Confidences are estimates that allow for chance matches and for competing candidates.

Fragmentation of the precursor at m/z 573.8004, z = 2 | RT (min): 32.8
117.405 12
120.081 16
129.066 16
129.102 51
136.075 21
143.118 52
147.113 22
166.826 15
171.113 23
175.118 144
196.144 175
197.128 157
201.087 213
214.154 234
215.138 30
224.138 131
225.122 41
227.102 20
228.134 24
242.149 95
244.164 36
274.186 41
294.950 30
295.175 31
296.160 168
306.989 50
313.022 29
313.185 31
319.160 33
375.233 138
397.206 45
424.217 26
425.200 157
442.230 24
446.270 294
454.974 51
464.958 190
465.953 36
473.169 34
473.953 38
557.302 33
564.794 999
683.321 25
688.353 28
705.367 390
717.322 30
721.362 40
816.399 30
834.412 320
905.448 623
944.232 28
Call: QLAEMQATVR (prob. 99%)
PTMs: none | Theoretical neutral mass: 1145.5863 Da | Source protein: Centrosomal protein of 83 kDa (CEP83, Q9Y592) | Protein's organism: Homo sapiens | Stretches of unproven order: Q1-L2, M5-Q6
Explained peaks:
y1+	175.12
y2+	274.19
y3+	375.23
y4+	446.27
y6+	705.37
y7+	834.41
y8+	905.45
b2+	242.15
b3+	313.19
b4+	442.23
y5-NH3+	557.30
y7-H2O+	816.40
b2-H2O+	224.14
b2-NH3+	225.12
b3-H2O+	295.18
b3-NH3+	296.16
b4-H2O+	424.22
b4-NH3+	425.20
b6-H2O+	683.32
a2+	214.15
p-H2O++	564.79
int. AE	201.09

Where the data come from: Sample source (organism): Homo sapiens. Peptides were produced with trypsin as the protease. Tandem mass spectra were obtained by HCD.